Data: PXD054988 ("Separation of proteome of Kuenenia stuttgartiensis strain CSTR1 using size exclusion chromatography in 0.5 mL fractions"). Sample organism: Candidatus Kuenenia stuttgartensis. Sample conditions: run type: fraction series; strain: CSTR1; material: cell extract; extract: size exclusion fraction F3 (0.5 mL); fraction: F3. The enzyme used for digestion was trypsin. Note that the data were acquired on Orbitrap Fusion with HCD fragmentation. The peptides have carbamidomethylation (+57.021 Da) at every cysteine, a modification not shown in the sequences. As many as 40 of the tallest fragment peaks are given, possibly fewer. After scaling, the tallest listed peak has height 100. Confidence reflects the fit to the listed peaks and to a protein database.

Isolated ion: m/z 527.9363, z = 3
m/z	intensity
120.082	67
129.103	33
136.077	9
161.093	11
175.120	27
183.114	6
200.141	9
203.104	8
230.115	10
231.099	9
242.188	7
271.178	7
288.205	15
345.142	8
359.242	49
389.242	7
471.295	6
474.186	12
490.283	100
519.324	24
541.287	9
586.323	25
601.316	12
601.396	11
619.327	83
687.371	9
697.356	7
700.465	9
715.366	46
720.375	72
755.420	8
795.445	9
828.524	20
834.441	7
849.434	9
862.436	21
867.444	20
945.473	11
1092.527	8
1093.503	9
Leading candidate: KITQDEFTEMAIR (confidence 0.99)
PTMs: none | Elemental formula: C68H112N18O23S | Calculated mass: 1580.7868 Da | Share of listed intensity explained: 80% | Bond coverage: 10 of 12 | Source protein: Peptidyl-prolyl cis-trans isomerase ppiD (ppiD, Q1Q206) | Location: 47-59 | Species: Kuenenia stuttgartiensis | Neutral mass: 1580.787 Da | Stretches of unproven order: K1-I2, T3-Q4
Labelled peaks:
175.120  y1
288.205  y2
359.242  y3
490.283  y4
619.327  y5
720.375  y6
867.444  y7
242.188  b2
471.295  b4
586.323  b5
715.366  b6
862.436  b7
1092.527  b9
271.178  y2-NH3
601.316  y5-H2O
849.434  y7-H2O
1093.503  y9-H2O
697.356  b6-H2O
945.473  b8-H2O
687.371  a6
834.441  a7
203.104  internal TE-CO
230.115  internal TQ
231.099  internal TE
345.142  internal TQD
474.186  internal TQDE
120.082  Imm-F